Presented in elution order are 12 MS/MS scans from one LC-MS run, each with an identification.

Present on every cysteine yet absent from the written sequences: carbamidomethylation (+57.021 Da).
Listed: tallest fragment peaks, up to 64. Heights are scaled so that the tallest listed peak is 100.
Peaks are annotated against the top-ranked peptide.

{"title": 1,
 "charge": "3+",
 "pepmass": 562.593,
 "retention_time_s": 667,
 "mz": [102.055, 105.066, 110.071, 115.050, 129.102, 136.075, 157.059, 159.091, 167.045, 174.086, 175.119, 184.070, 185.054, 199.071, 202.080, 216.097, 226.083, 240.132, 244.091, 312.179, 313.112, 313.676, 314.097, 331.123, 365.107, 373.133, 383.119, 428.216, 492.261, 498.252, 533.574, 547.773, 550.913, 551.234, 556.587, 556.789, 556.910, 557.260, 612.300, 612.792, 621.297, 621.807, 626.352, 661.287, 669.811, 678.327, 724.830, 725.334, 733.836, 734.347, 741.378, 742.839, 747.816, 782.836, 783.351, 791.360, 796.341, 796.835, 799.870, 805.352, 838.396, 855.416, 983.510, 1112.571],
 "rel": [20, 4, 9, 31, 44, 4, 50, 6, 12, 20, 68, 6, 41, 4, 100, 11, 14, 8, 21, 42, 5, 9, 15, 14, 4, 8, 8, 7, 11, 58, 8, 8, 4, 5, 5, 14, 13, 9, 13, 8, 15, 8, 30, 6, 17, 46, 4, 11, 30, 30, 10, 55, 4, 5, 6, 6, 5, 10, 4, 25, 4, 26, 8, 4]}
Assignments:
  175.119 y(1) +R
  312.179 y(2) +H
  498.252 y(3) +W
  626.352 y(4) +K
  313.676 y(4)(2+)
  741.378 y(5) +D
  855.416 y(6) +N
  428.216 y(6)(2+)
  983.510 y(7) +K
  492.261 y(7)(2+)
  1112.571 y(8) +E
  556.789 y(8)(2+)
  621.297 y(9)(2+) +E
  678.327 y(10)(2+) +N
  742.839 y(11)(2+) +E
  799.870 y(12)(2+) +N
  202.080 b(2) +SN
  331.123 b(3) +E
  838.396 y(6)-NH3
  547.773 y(8)-H2O(2+)
  612.300 y(9)-H2O(2+)
  612.792 y(9)-NH3(2+)
  669.811 y(10)-NH3(2+)
  733.836 y(11)-H2O(2+)
  734.347 y(11)-NH3(2+)
  791.360 y(12)-NH3(2+)
  184.070 b(2)-H2O
  185.054 b(2)-NH3
  313.112 b(3)-H2O
  314.097 b(3)-NH3
  747.816 b(12)-NH3(2+)
  174.086 a(2)
  556.587 precursor-H2O(3+)
  556.910 precursor-NH3(3+)
  216.097 int. NE-CO
  226.083 int. NE-H2O
  244.091 int. NE
  373.133 int. ENE
  102.055 E immonium
  110.071 H immonium
  159.091 W immonium
Proposed peptide: SNENEEKNDKWHR
Posterior probability: 99%
Modifications: none
Residues the ladder does not order: none

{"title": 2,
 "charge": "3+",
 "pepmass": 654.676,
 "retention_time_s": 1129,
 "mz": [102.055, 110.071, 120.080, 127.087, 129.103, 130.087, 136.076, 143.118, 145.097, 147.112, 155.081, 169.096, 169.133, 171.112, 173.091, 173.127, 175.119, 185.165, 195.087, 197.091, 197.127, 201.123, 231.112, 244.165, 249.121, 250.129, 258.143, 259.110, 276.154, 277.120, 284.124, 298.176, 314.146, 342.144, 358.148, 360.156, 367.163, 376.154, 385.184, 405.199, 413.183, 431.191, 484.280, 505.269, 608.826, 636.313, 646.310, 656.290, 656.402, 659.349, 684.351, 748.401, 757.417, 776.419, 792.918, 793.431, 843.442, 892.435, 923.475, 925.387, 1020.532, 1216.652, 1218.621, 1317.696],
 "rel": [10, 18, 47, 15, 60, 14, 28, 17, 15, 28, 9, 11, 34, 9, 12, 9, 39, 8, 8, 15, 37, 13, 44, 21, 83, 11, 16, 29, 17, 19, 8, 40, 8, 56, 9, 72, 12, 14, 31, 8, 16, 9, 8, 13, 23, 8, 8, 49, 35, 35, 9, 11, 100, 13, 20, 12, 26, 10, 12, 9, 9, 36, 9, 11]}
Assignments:
  147.112 y(1) +K
  276.154 y(2) +E
  405.199 y(3) +E
  892.435 y(7)
  1020.532 y(8) +K
  1216.652 y(10) +PV
  608.826 y(10)(2+)
  1317.696 y(11) +T
  659.349 y(11)(2+)
  757.417 y(13)(2+) +PV
  792.918 y(14)(2+) +A
  843.442 y(15)(2+) +T
  277.120 b(2) +EF
  129.103 y(1)-H2O
  130.087 y(1)-NH3
  258.143 y(2)-H2O
  748.401 y(13)-H2O(2+)
  259.110 b(2)-H2O
  360.156 b(3)-H2O
  431.191 b(4)-H2O
  102.055 a(1)
  249.121 a(2)
  145.097 int. TA-CO
  155.081 int. TA-H2O
  169.096 int. AP
  169.133 int. PV-CO
  173.091 int. TA
  173.127 int. VT-CO
  197.127 int. PV
  201.123 int. VT
  298.176 int. PVT
  120.080 F immonium
Proposed peptide: EFTAPVTPVKEEKTEEK
Posterior probability: 99%
Modifications: none
Residues the ladder does not order: E1-F2, P5-V6, P8-V9, E11-T14

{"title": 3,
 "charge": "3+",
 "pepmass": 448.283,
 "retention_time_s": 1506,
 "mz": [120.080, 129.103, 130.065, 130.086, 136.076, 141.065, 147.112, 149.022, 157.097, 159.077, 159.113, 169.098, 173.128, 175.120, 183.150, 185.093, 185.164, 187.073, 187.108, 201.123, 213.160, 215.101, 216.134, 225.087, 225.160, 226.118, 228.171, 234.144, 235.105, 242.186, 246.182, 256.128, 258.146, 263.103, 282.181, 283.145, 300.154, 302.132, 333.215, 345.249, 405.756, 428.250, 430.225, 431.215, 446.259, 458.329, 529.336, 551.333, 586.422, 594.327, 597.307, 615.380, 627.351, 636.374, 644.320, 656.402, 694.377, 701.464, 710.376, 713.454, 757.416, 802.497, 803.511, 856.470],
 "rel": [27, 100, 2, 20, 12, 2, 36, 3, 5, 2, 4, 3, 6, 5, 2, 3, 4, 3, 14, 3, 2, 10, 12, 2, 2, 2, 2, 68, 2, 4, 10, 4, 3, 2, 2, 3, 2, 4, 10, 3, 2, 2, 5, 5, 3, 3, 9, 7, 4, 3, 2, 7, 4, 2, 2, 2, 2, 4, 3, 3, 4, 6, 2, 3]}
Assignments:
  147.112 y(1) +K
  246.182 y(2) +V
  345.249 y(3) +V
  173.128 y(3)(2+)
  458.329 y(4) +L
  586.422 y(5) +K
  701.464 y(6) +D
  802.497 y(7) +T
  551.333 y(10)(2+) +ADL
  615.380 y(11)(2+) +K
  242.186 b(2) +LK
  428.250 b(4) +AD
  757.416 b(7) +LTD
  129.103 y(1)-H2O
  130.086 y(1)-NH3
  228.171 y(2)-H2O
  225.160 b(2)-NH3
  300.154 int. ADL
Proposed peptide: LKADLTDKLVVK
Posterior probability: 99%
Modifications: none
Residues the ladder does not order: A3-D4

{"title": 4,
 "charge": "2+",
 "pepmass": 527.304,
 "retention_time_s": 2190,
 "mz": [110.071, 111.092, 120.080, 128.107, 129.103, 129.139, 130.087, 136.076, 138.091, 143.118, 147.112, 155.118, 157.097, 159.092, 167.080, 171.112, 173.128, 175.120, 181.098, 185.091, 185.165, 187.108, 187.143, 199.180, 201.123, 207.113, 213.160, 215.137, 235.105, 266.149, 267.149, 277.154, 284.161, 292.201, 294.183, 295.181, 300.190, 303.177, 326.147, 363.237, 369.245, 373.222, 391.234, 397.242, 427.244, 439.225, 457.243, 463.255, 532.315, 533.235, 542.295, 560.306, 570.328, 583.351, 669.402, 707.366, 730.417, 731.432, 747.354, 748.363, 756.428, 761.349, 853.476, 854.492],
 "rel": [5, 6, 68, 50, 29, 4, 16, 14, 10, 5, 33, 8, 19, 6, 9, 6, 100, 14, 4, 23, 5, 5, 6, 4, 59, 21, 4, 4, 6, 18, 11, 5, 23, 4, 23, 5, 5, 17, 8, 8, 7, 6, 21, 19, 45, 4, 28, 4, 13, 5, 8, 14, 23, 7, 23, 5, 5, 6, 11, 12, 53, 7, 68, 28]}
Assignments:
  147.112 y(1) +K
  294.183 y(2) +F
  457.243 y(3) +Y
  570.328 y(4) +L
  669.402 y(5) +V
  756.428 y(6) +S
  853.476 y(7) +P
  427.244 y(7)(2+)
  201.123 b(2) +VT
  129.103 y(1)-H2O
  130.087 y(1)-NH3
  277.154 y(2)-NH3
  173.128 a(2)
  157.097 int. PS-CO
  167.080 int. PS-H2O
  185.091 int. PS
  185.165 int. VL-CO
  187.108 int. SV
  213.160 int. VL
  266.149 int. PSV-H2O
  284.161 int. PSV
  300.190 int. SVL
  397.242 int. PSVL
  463.255 int. SVLY
  560.306 int. PSVLY
  120.080 F immonium
  136.076 Y immonium
Proposed peptide: VTPSVLYFK
Posterior probability: 99%
Modifications: none
Residues the ladder does not order: V1-T2

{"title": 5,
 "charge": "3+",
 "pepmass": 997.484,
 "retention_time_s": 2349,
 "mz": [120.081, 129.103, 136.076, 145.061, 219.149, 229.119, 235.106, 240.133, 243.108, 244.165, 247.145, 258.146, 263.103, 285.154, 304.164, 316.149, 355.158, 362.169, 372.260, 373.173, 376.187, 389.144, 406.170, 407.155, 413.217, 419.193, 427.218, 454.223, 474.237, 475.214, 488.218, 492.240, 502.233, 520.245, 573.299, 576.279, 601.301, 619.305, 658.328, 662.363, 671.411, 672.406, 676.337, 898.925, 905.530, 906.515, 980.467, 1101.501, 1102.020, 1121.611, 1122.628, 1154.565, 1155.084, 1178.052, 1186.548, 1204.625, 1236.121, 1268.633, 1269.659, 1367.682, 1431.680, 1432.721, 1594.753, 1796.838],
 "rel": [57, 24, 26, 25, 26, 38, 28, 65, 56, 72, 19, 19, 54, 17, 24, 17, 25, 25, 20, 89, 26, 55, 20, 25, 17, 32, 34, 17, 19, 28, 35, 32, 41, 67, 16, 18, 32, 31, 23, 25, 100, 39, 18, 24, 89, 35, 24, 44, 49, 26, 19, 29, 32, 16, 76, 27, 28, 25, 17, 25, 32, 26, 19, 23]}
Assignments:
  244.165 y(2) +PK
  372.260 y(3) +K
  671.411 y(6) +PTT
  905.530 y(8) +PH
  1121.611 y(10) +SE
  1268.633 y(11) +M(+15.99)
  1431.680 y(12) +Y
  1594.753 y(13) +Y
  1796.838 y(15) +TT
  898.925 y(15)(2+)
  980.467 y(16)(2+) +Y
  1101.501 y(18)(2+) +NQ
  1186.548 y(20)(2+) +GI
  1236.121 y(21)(2+) +V
  145.061 b(2) +GS
  258.146 b(3) +I
  373.173 b(4) +D
  520.245 b(5) +F
  619.305 b(6) +V
  676.337 b(7) +G
  129.103 y(1)-H2O
  1204.625 y(11)-CH4SO
  1154.565 y(20)-CH4SO(2+)
  1178.052 y(20)-NH3(2+)
  240.133 b(3)-H2O
  355.158 b(4)-H2O
  502.233 b(5)-H2O
  601.301 b(6)-H2O
  658.328 b(7)-H2O
  219.149 int. FV-CO
  229.119 int. ID
  235.106 int. DF-CO
  243.108 int. NQ
  247.145 int. FV
  263.103 int. DF
  285.154 int. GIN
  304.164 int. FVG
  316.149 int. SID
  362.169 int. DFV
  376.187 int. IDF
  406.170 int. NQY
  413.217 int. GINQ
  419.193 int. DFVG
  662.363 int. PHPTTK
  120.081 F immonium
  136.076 Y immonium
Proposed peptide: GSIDFVGINQYTTYYM(+15.99)SEPHPTTKPK
Posterior probability: 99%
Modifications: oxidation on M16
Residues the ladder does not order: G1-S2, N9-Q10, S17-E18, P19-H20, P21-T23, P25-K26

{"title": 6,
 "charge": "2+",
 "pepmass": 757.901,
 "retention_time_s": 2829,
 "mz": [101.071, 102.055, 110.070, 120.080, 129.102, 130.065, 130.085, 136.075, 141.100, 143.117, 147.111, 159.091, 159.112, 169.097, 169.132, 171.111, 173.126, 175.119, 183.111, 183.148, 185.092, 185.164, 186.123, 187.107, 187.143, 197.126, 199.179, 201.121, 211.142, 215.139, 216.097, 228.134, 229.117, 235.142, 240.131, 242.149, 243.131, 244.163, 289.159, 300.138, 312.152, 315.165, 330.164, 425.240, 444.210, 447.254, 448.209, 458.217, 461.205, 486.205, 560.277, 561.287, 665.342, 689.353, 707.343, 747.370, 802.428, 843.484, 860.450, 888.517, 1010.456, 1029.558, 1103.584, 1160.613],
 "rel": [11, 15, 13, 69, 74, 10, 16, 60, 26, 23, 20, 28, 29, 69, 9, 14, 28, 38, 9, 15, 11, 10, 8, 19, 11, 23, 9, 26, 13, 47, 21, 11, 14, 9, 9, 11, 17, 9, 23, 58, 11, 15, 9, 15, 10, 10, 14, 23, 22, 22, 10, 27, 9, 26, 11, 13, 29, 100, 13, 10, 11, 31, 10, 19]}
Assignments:
  147.111 y(1) +K
  447.254 y(4) +QTA
  843.484 y(8)
  1029.558 y(9) +W
  1160.613 y(10) +M
  187.107 b(2) +SV
  129.102 y(1)-H2O
  130.085 y(1)-NH3
  201.121 y(2)-NH3
  169.097 b(2)-H2O
  159.112 a(2)
  300.138 int. PAM
  101.071 Q immonium
  159.091 W immonium
Proposed peptide: SVPAMWPSLVQTAK
Posterior probability: 90%
Modifications: none
Residues the ladder does not order: S1-V2, P3-A4, P7-V10, Q11-A13

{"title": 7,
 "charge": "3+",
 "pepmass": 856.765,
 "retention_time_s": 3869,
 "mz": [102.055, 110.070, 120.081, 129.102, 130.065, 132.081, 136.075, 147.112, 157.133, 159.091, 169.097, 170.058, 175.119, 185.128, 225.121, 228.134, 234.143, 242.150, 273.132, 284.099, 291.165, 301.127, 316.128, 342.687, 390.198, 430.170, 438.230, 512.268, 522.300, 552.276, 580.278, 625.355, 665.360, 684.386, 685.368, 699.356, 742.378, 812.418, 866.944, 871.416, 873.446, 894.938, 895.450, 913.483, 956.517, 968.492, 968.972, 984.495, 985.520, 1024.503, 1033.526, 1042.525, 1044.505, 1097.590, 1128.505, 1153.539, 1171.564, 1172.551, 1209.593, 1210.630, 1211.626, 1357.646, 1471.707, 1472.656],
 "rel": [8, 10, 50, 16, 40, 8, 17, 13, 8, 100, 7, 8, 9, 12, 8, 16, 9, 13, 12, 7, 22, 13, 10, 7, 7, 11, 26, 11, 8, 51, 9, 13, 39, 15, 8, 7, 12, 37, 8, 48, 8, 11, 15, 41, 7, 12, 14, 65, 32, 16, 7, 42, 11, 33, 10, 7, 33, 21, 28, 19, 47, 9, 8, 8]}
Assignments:
  147.112 y(1) +K
  234.143 y(2) +S
  291.165 y(3) +G
  438.230 y(4) +F
  552.276 y(5) +N
  665.360 y(6) +I
  812.418 y(7) +F
  913.483 y(8) +T
  1042.525 y(9) +E
  1171.564 y(10) +E
  1357.646 y(11) +W
  1471.707 y(12) +N
  185.128 b(2) +IA
  522.300 b(5) +LSH
  742.378 b(7) +GY
  871.416 b(8) +E
  984.495 b(9) +I
  1097.590 b(10) +I
  1211.626 b(11) +N
  699.356 b(12)(2+) +W
  129.102 y(1)-H2O
  895.450 y(8)-H2O
  1024.503 y(9)-H2O
  1153.539 y(10)-H2O
  157.133 a(2)
  956.517 a(9)
  228.134 int. IN
  273.132 int. NW-CO
  301.127 int. NW
  316.128 int. WE
  430.170 int. NWE
  102.055 E immonium
  110.070 H immonium
  120.081 F immonium
  136.075 Y immonium
  159.091 W immonium
Proposed peptide: IALSHGYEIINWEETFINFGSK
Posterior probability: 99%
Modifications: none
Residues the ladder does not order: I1-A2, L3-H5, G6-Y7

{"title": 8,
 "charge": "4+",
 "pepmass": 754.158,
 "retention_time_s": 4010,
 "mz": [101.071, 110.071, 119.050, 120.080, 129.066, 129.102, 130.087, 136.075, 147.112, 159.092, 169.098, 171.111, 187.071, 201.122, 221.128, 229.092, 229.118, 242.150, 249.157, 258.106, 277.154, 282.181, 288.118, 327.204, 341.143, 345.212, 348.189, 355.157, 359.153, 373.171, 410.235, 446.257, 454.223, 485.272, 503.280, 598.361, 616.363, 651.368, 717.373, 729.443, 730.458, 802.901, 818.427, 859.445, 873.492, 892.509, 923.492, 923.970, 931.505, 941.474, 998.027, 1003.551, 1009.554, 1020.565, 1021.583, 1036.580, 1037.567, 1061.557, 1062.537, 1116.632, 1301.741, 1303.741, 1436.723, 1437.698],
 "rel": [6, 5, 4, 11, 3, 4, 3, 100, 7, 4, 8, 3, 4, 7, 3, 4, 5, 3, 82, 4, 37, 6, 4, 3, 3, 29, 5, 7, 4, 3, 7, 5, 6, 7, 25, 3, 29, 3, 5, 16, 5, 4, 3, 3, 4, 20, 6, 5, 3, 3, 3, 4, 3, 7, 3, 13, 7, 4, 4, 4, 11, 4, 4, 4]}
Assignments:
  147.112 y(1) +K
  345.212 y(3) +PT
  446.257 y(4) +T
  503.280 y(5) +G
  616.363 y(6) +L
  729.443 y(7) +L
  892.509 y(8) +Y
  1020.565 y(9) +Q
  1301.741 y(12) +PAI
  651.368 y(12)(2+)
  1009.554 y(18)(2+)
  1116.632 y(20)(2+) +TL
  277.154 b(2) +YL
  348.189 b(3) +A
  1061.557 b(19)(2+)
  129.102 y(1)-H2O
  130.087 y(1)-NH3
  327.204 y(3)-H2O
  485.272 y(5)-H2O
  598.361 y(6)-H2O
  1003.551 y(9)-NH3
  249.157 a(2)
  129.066 int. AG
  169.098 int. PA
  171.111 int. LG
  187.071 int. GE
  201.122 int. DL-CO
  229.118 int. DL
  242.150 int. IQ
  258.106 int. AGE
  282.181 int. IPA
  288.118 int. GET
  359.153 int. AGET
  410.235 int. PAIQ
  101.071 Q immonium
  110.071 H immonium
  120.080 F immonium
  136.075 Y immonium
Proposed peptide: YLAGETFTLTDLHHIPAIQYLLGTPTK
Posterior probability: 99%
Modifications: none
Residues the ladder does not order: Y1-L2, G4-F7, T8-L9, T10-I15, P16-I18, P25-T26

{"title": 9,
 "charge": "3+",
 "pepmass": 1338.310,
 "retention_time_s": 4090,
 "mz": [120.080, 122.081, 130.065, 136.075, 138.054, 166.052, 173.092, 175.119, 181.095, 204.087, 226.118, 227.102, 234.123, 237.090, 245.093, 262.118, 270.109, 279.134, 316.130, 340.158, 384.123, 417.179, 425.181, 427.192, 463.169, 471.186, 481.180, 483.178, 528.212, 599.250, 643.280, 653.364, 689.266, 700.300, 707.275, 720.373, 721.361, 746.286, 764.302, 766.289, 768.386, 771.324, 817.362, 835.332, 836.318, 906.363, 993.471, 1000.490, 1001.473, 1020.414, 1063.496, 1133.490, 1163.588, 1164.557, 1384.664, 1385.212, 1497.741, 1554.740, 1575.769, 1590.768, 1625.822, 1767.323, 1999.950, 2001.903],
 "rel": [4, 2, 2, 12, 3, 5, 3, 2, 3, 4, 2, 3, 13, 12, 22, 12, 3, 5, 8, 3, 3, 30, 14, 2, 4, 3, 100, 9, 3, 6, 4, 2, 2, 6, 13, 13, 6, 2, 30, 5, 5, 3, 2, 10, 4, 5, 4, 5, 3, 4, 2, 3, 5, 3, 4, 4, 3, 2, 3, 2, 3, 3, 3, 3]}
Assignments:
  166.052 y(1) +M(+15.99)
  237.090 y(2) +A
  384.123 y(3) +M(+15.99)
  481.180 y(4) +P
  707.275 y(6) +PE
  764.302 y(7) +G
  835.332 y(8) +A
  906.363 y(9) +A
  1020.414 y(10) +N
  1133.490 y(11) +L
  262.118 b(2) +NF
  425.181 b(3) +Y
  1999.950 b(16)
  1000.490 b(16)(2+)
  173.092 y(2)-CH4SO
  417.179 y(4)-CH4SO
  463.169 y(4)-H2O
  689.266 y(6)-H2O
  700.300 y(7)-CH4SO
  746.286 y(7)-H2O
  245.093 b(2)-NH3
  234.123 a(2)
  226.118 int. PQ
  227.102 int. EP
  270.109 int. PGD
  316.130 int. PM(+15.99)A
  340.158 int. PQN
  427.192 int. PQNS
  653.364 int. PQNSLL
  120.080 F immonium
  136.075 Y immonium
Proposed peptide: NFYPGDKLQLWHEELEPQNSLLDILNAAGPEPM(+15.99)AM(+15.99)
Posterior probability: 90%
Modifications: oxidation on M33 and oxidation on M35
Residues the ladder does not order: N1-F2, P4-E16, P17-I24, P30-E31

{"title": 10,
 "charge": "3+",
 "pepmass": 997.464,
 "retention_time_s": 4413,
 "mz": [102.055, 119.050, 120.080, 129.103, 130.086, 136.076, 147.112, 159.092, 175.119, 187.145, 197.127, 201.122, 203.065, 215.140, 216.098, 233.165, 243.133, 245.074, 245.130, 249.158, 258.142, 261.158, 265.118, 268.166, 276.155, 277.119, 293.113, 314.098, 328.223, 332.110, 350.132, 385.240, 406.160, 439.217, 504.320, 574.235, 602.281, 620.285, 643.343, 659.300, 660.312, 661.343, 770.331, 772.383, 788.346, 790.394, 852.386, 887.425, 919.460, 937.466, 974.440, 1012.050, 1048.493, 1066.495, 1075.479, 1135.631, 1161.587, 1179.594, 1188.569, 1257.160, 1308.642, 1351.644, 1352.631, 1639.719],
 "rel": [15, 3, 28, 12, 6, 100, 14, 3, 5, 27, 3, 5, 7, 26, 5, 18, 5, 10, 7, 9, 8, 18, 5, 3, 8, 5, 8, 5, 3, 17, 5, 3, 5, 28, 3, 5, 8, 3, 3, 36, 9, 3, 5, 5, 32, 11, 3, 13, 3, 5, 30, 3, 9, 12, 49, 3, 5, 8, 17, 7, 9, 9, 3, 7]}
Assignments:
  147.112 y(1) +K
  276.155 y(2) +E
  439.217 y(3) +Y
  602.281 y(4) +Y
  659.300 y(5) +G
  788.346 y(6) +E
  887.425 y(7) +V
  974.440 y(8) +S
  1075.479 y(9) +T
  1188.569 y(10) +I
  1351.644 y(11) +Y
  215.140 b(2) +TL
  328.223 b(3) +L
  385.240 b(4) +G
  661.343 b(6) +FE
  790.394 b(7) +E
  937.466 b(8) +F
  1066.495 b(9) +E
  1179.594 b(10) +L
  1308.642 b(11) +E
  1639.719 b(14) +SDE
  129.103 y(1)-H2O
  130.086 y(1)-NH3
  258.142 y(2)-H2O
  770.331 y(6)-H2O
  197.127 b(2)-H2O
  643.343 b(6)-H2O
  772.383 b(7)-H2O
  919.460 b(8)-H2O
  1048.493 b(9)-H2O
  1161.587 b(10)-H2O
  187.145 a(2)
  203.065 int. SD
  243.133 int. EL
  245.074 int. DE
  265.118 int. EY-CO
  277.119 int. FE
  293.113 int. EY
  314.098 int. ESD-H2O
  332.110 int. ESD
  350.132 int. EGY
  406.160 int. FEE
  102.055 E immonium
  120.080 F immonium
  136.076 Y immonium
Proposed peptide: TLLGFEEFELESDEYITSVEGYYEK
Posterior probability: 99%
Modifications: none
Residues the ladder does not order: T1-L2, F5-E6, S12-E14

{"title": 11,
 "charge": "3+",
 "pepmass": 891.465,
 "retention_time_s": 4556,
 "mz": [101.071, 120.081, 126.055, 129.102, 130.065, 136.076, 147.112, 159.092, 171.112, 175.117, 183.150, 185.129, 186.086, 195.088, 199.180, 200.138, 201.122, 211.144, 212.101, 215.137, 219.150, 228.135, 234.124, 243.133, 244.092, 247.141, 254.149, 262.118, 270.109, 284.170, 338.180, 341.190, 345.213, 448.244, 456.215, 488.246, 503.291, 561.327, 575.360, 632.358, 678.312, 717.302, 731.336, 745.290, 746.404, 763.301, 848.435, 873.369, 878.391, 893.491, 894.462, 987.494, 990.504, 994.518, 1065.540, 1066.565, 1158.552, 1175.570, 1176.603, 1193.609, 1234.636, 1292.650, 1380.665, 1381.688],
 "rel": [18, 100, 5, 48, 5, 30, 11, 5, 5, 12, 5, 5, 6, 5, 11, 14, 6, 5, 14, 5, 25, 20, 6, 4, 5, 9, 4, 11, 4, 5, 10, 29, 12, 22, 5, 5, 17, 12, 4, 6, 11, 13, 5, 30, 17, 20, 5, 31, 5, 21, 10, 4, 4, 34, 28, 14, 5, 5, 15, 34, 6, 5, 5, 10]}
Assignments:
  147.112 y(1) +K
  448.244 y(4) +TAE
  561.327 y(5) +L
  632.358 y(6) +A
  746.404 y(7) +N
  994.518 y(9) +TF
  1065.540 y(10) +A
  1193.609 y(11) +Q
  247.141 b(2) +VF
  503.291 b(4) +KQ
  1380.665 b(11)
  129.102 y(1)-H2O
  130.065 y(2)-NH3(2+)
  1176.603 y(11)-NH3
  219.150 a(2)
  185.129 int. AL
  186.086 int. NA
  200.138 int. VQ-CO
  212.101 int. PN
  215.137 int. LT
  228.135 int. VQ
  234.124 int. NF-CO
  243.133 int. LE
  244.092 int. EN
  262.118 int. NF
  488.246 int. PNYL
  731.336 int. PNYLEN
  101.071 Q immonium
  120.081 F immonium
  136.076 Y immonium
Proposed peptide: VFKQPNYLENFVQATFNALTAEK
Posterior probability: 90%
Modifications: none
Residues the ladder does not order: V1-F2, K3-Q4, P5-F11, T15-F16, T20-E22

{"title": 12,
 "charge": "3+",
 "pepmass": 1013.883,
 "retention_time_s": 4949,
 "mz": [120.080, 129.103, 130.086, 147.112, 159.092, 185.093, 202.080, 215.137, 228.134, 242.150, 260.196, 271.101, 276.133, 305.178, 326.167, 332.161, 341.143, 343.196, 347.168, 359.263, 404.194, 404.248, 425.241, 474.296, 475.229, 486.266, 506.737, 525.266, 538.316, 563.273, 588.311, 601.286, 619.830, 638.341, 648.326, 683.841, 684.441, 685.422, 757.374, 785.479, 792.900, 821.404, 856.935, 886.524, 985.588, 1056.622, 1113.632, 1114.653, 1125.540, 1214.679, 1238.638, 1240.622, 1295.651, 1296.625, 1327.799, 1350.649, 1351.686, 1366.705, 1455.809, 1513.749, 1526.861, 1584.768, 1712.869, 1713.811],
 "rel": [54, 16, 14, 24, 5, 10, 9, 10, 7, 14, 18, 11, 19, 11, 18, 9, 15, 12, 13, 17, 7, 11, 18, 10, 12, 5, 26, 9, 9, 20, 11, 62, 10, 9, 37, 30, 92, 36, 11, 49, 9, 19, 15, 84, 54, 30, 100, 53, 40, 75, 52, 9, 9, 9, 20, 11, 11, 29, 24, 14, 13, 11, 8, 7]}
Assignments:
  147.112 y(1) +K
  260.196 y(2) +I
  359.263 y(3) +V
  474.296 y(4) +D
  684.441 y(6) +PL
  785.479 y(7) +T
  886.524 y(8) +T
  985.588 y(9) +V
  1056.622 y(10) +A
  1113.632 y(11) +G
  1214.679 y(12) +T
  1327.799 y(13) +L
  1455.809 y(15) +GA
  1526.861 y(16) +A
  486.266 b(4)
  601.286 b(5) +D
  506.737 b(9)(2+)
  1125.540 b(10) +L
  563.273 b(10)(2+)
  1238.638 b(11) +I
  619.830 b(11)(2+)
  1295.651 b(12) +G
  648.326 b(12)(2+)
  1366.705 b(13) +A
  683.841 b(13)(2+)
  1513.749 b(14) +F
  757.374 b(14)(2+)
  1584.768 b(15) +A
  792.900 b(15)(2+)
  821.404 b(16)(2+) +G
  1712.869 b(17) +A
  856.935 b(17)(2+)
  129.103 y(1)-H2O
  130.086 y(1)-NH3
  215.137 int. LT
  228.134 int. GAV
  242.150 int. IGA
  276.133 int. GAF
  326.167 int. PLD
  341.143 int. PEN
  343.196 int. GALT
  347.168 int. GAFA
  425.241 int. PLDV
  525.266 int. PENAL
  120.080 F immonium
Proposed peptide: RELSDPENALIGAFAGALTGAVTTPLDVIK
Posterior probability: 99%
Modifications: none
Residues the ladder does not order: R1-S4, P6-A9, P25-L26

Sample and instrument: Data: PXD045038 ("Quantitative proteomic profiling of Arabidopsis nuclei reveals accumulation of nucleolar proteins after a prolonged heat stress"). The sample derives from Arabidopsis thaliana. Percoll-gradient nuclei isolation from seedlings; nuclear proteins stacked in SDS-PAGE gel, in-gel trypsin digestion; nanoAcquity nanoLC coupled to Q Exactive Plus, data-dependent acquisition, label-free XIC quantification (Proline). The digest was prepared with trypsin. The instrument in this experiment was Q Exactive Plus.